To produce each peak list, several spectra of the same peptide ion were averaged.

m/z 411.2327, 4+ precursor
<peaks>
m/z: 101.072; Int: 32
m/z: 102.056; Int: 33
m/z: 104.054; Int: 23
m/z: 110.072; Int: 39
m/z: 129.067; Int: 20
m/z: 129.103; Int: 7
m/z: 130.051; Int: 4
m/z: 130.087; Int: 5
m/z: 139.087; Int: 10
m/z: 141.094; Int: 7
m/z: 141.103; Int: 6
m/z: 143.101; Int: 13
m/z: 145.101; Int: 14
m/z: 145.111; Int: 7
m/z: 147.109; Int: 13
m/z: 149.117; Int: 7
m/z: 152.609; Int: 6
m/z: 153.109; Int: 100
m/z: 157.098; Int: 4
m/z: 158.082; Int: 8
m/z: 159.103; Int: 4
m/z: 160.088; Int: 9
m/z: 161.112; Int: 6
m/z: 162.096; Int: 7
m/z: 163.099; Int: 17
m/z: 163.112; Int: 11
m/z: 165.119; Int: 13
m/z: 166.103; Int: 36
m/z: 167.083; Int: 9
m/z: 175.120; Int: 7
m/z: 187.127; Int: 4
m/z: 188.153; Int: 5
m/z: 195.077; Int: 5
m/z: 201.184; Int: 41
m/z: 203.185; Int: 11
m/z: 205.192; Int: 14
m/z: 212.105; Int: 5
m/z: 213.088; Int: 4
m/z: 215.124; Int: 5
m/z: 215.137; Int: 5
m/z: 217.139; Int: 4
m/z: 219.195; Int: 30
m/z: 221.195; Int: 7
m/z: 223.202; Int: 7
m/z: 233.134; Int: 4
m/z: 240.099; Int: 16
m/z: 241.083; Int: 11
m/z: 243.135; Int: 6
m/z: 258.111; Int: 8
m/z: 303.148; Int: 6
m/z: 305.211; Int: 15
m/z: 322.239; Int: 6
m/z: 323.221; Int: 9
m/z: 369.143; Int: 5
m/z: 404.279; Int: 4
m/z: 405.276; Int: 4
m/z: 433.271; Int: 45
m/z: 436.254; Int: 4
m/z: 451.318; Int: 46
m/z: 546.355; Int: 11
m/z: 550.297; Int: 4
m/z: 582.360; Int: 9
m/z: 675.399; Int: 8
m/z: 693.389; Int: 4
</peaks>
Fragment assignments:
- y1 +K(itraq8), 451.318
- y2 +M, 582.360
- b1 +(itraq8)-Q, 433.271
- b2 +L, 546.355
- b3 +E, 675.399
- y3-17, 693.389
- a1, 405.276
- Q immonium, 101.072
- E immonium, 102.056
- M immonium, 104.054
- intact tag, 305.211
Suggested sequence: (itraq8)-QLEQEQMK(itraq8) (99%)
Chemical formula: C56[13C]14H120N18[15N]2O22S
Share of listed intensity explained: 27%
Organism: Escherichia coli
Order not fixed by the main ion series: Q4-Q6

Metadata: The sample under study is from Escherichia coli. Fragmentation mode: HCD.